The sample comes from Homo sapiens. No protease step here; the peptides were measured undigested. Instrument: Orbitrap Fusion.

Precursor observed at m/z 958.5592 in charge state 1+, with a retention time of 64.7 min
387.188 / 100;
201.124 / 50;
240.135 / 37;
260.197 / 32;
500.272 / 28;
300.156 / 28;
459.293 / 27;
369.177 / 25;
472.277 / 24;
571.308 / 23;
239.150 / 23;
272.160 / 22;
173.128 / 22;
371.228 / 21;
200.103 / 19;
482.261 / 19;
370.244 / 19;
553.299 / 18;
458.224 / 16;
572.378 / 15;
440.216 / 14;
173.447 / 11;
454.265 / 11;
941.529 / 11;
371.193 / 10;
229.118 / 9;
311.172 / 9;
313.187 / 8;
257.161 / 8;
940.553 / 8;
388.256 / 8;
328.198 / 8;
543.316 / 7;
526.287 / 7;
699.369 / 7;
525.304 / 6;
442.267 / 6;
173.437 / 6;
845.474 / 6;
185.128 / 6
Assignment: SLADIAQKL (confidence 99%)
Calculated mass: 957.5495 Da
Mass error: +2.5 ppm
Explained intensity: 77%
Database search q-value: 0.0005
Protein: 26S proteasome non-ATPase regulatory subunit 3 (PSMD3, O43242)
Position in protein: 418-426
Taxon: Homo sapiens
Residues whose order the peaks leave open: S1-L2, K8-L9
Interpreted peaks: 260.20 -> y2 +KL, 388.26 -> y3 +Q, 459.29 -> y4 +A, 572.38 -> y5 +I, 201.12 -> b2 +SL, 272.16 -> b3 +A, 387.19 -> b4 +D, 500.27 -> b5 +I, 571.31 -> b6 +A, 699.37 -> b7 +Q, 370.24 -> y3-H2O, 442.27 -> y4-NH3, 369.18 -> b4-H2O, 482.26 -> b5-H2O, 553.30 -> b6-H2O, 173.13 -> a2, 472.28 -> a5, 543.32 -> a6, 940.55 -> precursor-H2O, 941.53 -> precursor-NH3, 185.13 -> internal LA, 200.10 -> internal AQ, 229.12 -> internal DI, 257.16 -> internal QK, 300.16 -> internal LAD, 313.19 -> internal IAQ, 328.20 -> internal AQK, 371.19 -> internal ADIA